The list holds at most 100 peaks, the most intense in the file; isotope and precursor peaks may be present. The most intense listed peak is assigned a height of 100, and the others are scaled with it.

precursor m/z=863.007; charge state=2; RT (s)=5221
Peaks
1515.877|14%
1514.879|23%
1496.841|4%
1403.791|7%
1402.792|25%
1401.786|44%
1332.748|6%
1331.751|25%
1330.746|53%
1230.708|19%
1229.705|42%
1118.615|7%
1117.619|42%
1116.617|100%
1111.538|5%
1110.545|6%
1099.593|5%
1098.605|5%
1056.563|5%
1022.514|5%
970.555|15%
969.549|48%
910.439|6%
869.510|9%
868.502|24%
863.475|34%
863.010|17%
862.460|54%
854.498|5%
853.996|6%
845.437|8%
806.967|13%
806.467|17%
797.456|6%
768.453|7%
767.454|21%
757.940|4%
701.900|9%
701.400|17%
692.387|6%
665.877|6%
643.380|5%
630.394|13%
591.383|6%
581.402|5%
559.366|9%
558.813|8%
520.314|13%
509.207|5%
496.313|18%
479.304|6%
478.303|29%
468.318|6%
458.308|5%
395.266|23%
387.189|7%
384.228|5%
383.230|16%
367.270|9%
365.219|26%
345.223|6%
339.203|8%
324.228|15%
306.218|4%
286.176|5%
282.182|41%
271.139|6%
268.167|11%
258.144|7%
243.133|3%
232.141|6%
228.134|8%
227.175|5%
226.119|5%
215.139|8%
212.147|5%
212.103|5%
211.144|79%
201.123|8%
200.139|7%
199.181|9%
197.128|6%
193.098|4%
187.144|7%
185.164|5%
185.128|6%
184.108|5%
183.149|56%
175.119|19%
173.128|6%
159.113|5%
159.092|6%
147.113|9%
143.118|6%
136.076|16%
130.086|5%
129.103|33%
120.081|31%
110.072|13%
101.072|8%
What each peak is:
y1 +R	175.12
y2 +G	232.14
y3 +L	345.22
y4 +L	458.31
y6 +AT	630.39
y7 +H	767.45
y8 +T	868.50
y9 +T	969.55
y10 +F	1116.62
y10++	558.81
y11 +I	1229.71
y12 +T	1330.75
y12++	665.88
y13 +A	1401.79
y13++	701.40
y14 +I	1514.88
y14++	757.94
y15++ +P	806.47
b2 +LP	211.14
b3 +I	324.23
b4 +A	395.27
b5 +T	496.31
y10-H2O	1098.61
y10-NH3	1099.59
y13-H2O++	692.39
y15-H2O++	797.46
b3-H2O	306.22
b5-H2O	478.30
b6-H2O	591.38
a2	183.15
a4	367.27
a5	468.32
p-H2O++	854.00
p++	863.01
internal-IA	185.13
internal-TI-CO	187.14
internal-TI-H2O	197.13
internal-LL-CO	199.18
internal-TI	215.14
internal-LL	227.18
internal-IAT-H2O	268.17
internal-PIA	282.18
internal-IAT	286.18
internal-PIAT	383.23
internal-PIATIF	643.38
immonium H	110.07
immonium F	120.08
b2 isotope	212.15
b5-H2O isotope	479.30
y13++ isotope	701.90
y7 isotope	768.45
y15++ isotope	806.97
p-H2O++ isotope	854.50
y8 isotope	869.51
y9 isotope	970.56
y10 isotope	1117.62
y10 2nd isotope	1118.62
y11 isotope	1230.71
y12 isotope	1331.75
y12 2nd isotope	1332.75
y13 isotope	1402.79
y13 2nd isotope	1403.79
y14 isotope	1515.88
Proposed sequence: LPIATIFTTHATLLGR
Assignment confidence: 0.99
Other contenders: none in contention
PTMs: none | Monoisotopic mass: 1723.9985 Da | Intensity explained: 76% | Source protein: Glycogen [starch] synthase, liver (GYS2, P54840) | Neutral mass: 1723.999 Da

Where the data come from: The sample comes from Homo sapiens. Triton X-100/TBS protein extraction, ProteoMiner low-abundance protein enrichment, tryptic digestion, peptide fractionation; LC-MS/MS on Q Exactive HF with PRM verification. Experimental condition: material: liver tissue; method: LC-MS/MS, Q Exactive HF. The digest was prepared with trypsin. Fragmentation was carried out by HCD.